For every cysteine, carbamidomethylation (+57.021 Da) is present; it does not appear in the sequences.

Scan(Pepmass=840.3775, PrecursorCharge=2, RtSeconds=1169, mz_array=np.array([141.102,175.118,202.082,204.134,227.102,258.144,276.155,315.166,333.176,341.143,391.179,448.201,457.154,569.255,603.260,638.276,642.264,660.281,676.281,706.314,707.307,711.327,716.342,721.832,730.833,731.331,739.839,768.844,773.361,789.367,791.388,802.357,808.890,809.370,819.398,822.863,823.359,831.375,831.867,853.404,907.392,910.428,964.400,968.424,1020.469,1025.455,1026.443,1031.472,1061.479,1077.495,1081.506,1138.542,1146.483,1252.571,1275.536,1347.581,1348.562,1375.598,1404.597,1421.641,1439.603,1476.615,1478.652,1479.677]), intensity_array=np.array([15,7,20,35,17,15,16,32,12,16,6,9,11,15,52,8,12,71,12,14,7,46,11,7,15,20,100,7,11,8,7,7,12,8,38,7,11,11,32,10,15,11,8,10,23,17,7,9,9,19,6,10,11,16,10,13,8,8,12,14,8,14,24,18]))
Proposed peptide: SNPENLDHLPDDEKG
ID confidence: firm
PTMs: none; Calculated mass: 1678.7435 Da; From protein: Ubiquitin carboxyl-terminal hydrolase 2 (USP2, O75604)
Peaks accounted for: {"202.08": "b2", "204.13": "y2", "227.10": "int(PE)", "258.14": "int(EK)", "315.17": "y3-H2O", "333.18": "y3", "341.14": "int(NPE)", "448.20": "y4", "457.15": "int(PDDE)", "569.26": "int(PENLD)", "638.28": "b6-NH3", "642.26": "y6-H2O", "660.28": "y6", "706.31": "int(PENLDH)", "730.83": "y13-H2O++", "731.33": "y13-NH3++", "739.84": "y13++", "773.36": "y7", "831.38": "precursor-H2O++", "831.87": "precursor-NH3++", "907.39": "b8", "910.43": "y8", "1020.47": "b9", "1025.46": "y9", "1138.54": "y10", "1252.57": "y11", "1347.58": "b12", "1476.62": "b13", "1478.65": "y13"}

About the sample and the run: Species of origin: Homo sapiens. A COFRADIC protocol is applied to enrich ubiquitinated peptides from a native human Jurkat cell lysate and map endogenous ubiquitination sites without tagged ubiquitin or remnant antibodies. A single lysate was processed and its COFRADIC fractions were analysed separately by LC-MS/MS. Sample details: run type: fraction series; strain: Jurkat; material: cell lysate; extract: ubiquitinated peptides (COFRADIC enrichment); method: Q Exactive. Precursors were fragmented using HCD.